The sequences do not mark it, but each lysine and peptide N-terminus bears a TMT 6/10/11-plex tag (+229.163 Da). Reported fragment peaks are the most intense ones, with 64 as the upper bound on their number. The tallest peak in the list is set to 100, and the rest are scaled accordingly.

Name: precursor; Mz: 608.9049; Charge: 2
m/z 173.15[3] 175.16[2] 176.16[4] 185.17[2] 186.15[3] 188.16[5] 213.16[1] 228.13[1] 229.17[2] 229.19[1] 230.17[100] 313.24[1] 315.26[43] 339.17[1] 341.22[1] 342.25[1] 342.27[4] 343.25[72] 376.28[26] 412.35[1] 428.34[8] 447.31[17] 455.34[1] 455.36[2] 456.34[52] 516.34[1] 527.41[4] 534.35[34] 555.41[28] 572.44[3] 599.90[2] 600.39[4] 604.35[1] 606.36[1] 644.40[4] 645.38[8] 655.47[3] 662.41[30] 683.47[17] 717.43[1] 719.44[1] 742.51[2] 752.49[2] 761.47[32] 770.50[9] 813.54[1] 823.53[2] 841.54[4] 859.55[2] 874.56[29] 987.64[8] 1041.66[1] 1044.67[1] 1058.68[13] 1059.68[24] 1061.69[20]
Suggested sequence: IIVQSAK (0.99)
Modified residues: only the fixed ones
Theoretical neutral mass: 1215.7957 Da
Precursor mass error: -0.3 ppm
Intensity explained: 83%
Bonds covered: 6 of 6
Protein match: Insulin-degrading enzyme (Ide, P22817)
Protein positions: 822-828
Taxon: Drosophila melanogaster
Measured neutral mass: 1215.795 Da
Fragment assignments: 376.28 y(1)+, 447.31 y(2)+, 534.35 y(3)+, 662.41 y(4)+, 761.47 y(5)+, 874.56 y(6)+, 343.25 b(1)+, 456.34 b(2)+, 555.41 b(3)+, 683.47 b(4)+, 770.50 b(5)+, 841.54 b(6)+, 516.34 y(3)-H2O+, 644.40 y(4)-H2O+, 645.38 y(4)-NH3+, 752.49 b(5)-H2O+, 823.53 b(6)-H2O+, 315.26 a(1)+, 428.34 a(2)+, 527.41 a(3)+, 655.47 a(4)+, 742.51 a(5)+, 813.54 a(6)+, 599.90 precursor-H2O++, 600.39 precursor-NH3++, 185.17 int. IV-CO, 213.16 int. IV, 228.13 int. VQ, 341.22 int. IVQ, 230.17 whole tag

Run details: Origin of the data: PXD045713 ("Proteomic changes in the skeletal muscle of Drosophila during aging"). Sample species: Drosophila melanogaster. Sample details: run type: fraction series; strain: w1118; material: thorax (skeletal muscle), male; mixed conditions: age 1 week and 8 weeks; fraction: 11. Digest: trypsin. Spectra were acquired by HCD fragmentation; the instrument was Orbitrap Fusion.